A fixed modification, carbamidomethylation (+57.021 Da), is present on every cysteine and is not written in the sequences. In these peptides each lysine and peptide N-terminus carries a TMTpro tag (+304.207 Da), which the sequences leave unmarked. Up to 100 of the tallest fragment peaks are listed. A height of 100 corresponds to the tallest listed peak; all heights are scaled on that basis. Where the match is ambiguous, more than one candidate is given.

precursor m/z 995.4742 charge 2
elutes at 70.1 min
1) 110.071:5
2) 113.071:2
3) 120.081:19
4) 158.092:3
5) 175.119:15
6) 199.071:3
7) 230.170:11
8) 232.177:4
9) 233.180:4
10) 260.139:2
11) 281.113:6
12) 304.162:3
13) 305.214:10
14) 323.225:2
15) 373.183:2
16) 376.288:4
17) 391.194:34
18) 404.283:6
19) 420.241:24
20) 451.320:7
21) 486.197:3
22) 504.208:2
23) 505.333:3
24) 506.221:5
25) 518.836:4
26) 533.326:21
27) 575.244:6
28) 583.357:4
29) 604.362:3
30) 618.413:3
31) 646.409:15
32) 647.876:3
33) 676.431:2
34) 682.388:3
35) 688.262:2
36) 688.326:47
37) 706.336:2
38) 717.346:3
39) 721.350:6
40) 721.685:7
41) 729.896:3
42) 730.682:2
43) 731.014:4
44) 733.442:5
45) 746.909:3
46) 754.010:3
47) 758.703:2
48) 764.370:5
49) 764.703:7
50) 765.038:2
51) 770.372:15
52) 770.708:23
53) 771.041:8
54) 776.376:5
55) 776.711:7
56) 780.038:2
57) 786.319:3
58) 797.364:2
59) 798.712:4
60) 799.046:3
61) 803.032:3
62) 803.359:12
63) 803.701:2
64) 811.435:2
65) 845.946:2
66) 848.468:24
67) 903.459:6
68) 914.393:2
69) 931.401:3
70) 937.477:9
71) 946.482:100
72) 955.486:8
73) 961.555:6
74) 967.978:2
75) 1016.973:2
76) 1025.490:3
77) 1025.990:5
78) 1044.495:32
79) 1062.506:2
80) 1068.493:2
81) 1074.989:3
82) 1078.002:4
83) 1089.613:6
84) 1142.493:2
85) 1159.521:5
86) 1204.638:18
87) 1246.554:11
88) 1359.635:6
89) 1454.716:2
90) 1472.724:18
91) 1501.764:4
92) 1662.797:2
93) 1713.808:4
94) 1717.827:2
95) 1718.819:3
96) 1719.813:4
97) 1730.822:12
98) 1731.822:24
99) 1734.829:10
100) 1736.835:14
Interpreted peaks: 175.119 = y1 | 304.162 = y2 | 391.194 = y3 | 506.221 = y4 | 420.241 = b1 | 533.326 = b2 | 646.409 = b3 | 733.442 = b4 | 848.468 = b5 | 961.555 = b6 | 1089.613 = b7 | 1204.638 = b8 | 158.092 = y1-NH3 | 373.183 = y3-H2O | 575.244 = y5-H3PO4 | 688.326 = y6-H3PO4 | 803.359 = y7-H3PO4 | 1044.495 = y9-H3PO4 | 1159.521 = y10-H3PO4 | 1246.554 = y11-H3PO4 | 1359.635 = y12-H3PO4 | 1472.724 = y13-H3PO4 | 1501.764 = b11-H3PO4 | 505.333 = a2 | 618.413 = a3 | 946.482 = precursor-H3PO4++ | 305.214 = cleaved tag
Rank 1: DLLSDLQDIS[+79.9663]DSER (prob. 0.99)
Elemental formula: C73[13C]7H134N19[15N]2O35P; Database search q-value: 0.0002; Residues the ladder does not order: I9-S10

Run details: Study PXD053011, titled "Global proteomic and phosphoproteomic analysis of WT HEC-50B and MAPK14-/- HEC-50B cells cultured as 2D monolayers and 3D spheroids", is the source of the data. Sample origin: Homo sapiens. Proteins were subjected to digestion with trypsin. The instrument in this experiment was Orbitrap Exploris 480; ions were fragmented by HCD.